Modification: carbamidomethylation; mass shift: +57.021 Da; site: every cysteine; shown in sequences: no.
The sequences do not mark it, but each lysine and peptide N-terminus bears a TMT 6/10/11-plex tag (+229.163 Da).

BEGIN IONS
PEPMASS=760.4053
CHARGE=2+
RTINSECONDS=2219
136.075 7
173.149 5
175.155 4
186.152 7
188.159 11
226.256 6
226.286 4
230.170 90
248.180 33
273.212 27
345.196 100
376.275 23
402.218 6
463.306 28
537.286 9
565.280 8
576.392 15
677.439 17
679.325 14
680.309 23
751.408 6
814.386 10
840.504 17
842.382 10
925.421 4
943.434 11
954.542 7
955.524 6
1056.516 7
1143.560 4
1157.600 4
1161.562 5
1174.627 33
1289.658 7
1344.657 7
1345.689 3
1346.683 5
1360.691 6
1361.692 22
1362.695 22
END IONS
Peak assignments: 345.196 b1; 230.170 tag ion; 1174.627 y8; 463.306 y2; 376.275 y1; 840.504 y5; 677.439 y4; 576.392 y3; 679.325 b4; 943.434 b6; 814.386 a5; 842.382 b5; 537.286 a3; 565.280 b3; 136.075 imm(Y); 954.542 y6; 1056.516 b7; 402.218 b2; 925.421 b6-H2O; 1157.600 y8-NH3; 1143.560 b8
Candidate: DGYNYTLSK isolated at M+1
Posterior probability: 90%
Could also be: none
Modifications: only the fixed ones
Calculated monoisotopic mass: 1517.8132 Da
Species: Homo sapiens
Residues whose order the peaks leave open: none

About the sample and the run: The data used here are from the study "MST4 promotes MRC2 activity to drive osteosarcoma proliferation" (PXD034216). Sample species: Homo sapiens. Recorded for this sample: strain: SaOS-2; material: osteosarcoma cells; tmt mix: MST4 overexpression and empty vector control, three replicates each. Digestion enzyme: trypsin. Instrument = Orbitrap Fusion; fragmentation = HCD.